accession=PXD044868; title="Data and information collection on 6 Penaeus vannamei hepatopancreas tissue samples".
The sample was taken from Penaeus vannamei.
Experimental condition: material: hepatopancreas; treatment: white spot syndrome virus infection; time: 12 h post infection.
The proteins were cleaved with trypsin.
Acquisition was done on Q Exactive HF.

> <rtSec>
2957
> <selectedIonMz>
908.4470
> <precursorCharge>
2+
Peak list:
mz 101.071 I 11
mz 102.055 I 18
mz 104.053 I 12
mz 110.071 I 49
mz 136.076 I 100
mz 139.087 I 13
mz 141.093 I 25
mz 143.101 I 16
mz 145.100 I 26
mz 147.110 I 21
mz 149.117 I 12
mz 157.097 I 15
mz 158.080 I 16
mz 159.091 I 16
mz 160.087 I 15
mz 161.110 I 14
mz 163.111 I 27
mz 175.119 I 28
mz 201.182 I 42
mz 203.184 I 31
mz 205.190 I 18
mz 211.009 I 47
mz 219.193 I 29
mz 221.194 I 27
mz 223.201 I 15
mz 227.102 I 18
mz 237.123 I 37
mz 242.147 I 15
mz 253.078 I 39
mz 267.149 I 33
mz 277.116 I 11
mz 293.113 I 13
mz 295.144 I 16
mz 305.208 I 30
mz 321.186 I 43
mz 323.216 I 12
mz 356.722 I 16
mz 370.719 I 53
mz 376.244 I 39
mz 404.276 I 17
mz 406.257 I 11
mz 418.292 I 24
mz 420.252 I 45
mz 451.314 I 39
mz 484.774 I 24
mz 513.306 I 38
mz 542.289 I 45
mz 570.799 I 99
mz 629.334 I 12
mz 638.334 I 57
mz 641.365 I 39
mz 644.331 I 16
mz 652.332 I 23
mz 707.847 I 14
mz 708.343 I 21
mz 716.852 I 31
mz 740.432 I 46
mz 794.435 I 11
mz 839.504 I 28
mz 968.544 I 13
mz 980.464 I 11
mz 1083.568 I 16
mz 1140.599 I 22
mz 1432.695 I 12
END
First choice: [+304.2054]-AHQVVEDGYEFFA
Probability correct: 99%
Mods: an iTRAQ 8-plex tag on the N-terminus
Chemical formula: C77[13C]7H118N19[15N]O25
Precursor mass error: +0.7 ppm
Bond coverage: 11 of 12
Fragment annotation: y2 = 237.123, b1 = 376.244, b2 = 513.306, b3 = 641.365, b4 = 740.432, b5 = 839.504, b6 = 968.544, b6++ = 484.774, b7 = 1083.568, b7++ = 542.289, b8 = 1140.599, b8++ = 570.799, b9++ = 652.332, b10 = 1432.695, b10++ = 716.852, b10-H2O++ = 707.847, b10-NH3++ = 708.343, int(FF-CO) = 267.149, int(EF) = 277.116, int(YE) = 293.113, int(FF) = 295.144, immonium Q = 101.071, immonium E = 102.055, immonium H = 110.071, immonium Y = 136.076